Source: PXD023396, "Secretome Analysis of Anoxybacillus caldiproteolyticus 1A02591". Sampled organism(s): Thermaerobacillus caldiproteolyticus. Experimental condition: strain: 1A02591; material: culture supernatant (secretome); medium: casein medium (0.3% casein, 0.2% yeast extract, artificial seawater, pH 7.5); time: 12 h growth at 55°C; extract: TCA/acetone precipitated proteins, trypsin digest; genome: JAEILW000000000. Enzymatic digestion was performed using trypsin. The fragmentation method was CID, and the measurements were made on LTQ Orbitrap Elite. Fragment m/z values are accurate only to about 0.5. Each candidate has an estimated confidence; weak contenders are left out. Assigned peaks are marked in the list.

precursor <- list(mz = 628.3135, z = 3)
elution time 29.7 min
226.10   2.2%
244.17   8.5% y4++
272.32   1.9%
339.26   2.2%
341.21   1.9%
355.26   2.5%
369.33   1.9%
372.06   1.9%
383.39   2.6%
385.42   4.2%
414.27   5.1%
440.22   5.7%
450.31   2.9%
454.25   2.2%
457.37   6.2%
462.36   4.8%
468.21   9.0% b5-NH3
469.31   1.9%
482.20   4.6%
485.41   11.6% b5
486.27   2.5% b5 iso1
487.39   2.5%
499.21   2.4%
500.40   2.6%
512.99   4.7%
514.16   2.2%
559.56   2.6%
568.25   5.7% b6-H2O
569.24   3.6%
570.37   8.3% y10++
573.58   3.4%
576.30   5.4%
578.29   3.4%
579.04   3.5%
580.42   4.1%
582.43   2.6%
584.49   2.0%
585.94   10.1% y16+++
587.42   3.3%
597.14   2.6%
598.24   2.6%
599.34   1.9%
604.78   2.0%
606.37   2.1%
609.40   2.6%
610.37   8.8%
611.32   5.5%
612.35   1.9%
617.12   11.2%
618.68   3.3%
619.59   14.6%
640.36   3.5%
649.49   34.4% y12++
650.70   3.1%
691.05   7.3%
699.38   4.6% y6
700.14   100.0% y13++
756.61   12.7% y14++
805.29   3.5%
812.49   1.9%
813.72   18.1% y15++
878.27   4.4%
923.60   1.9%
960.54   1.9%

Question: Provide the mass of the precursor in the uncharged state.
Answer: The value is 1881.919 Da, the product of (m/z − 1.00728) and 3.

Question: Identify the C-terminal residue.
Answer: K = lysine.

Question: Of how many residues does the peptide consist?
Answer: 18 amino acid residues.

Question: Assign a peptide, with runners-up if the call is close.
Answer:
- AGENITGTTDSHPDAIRK | 0.99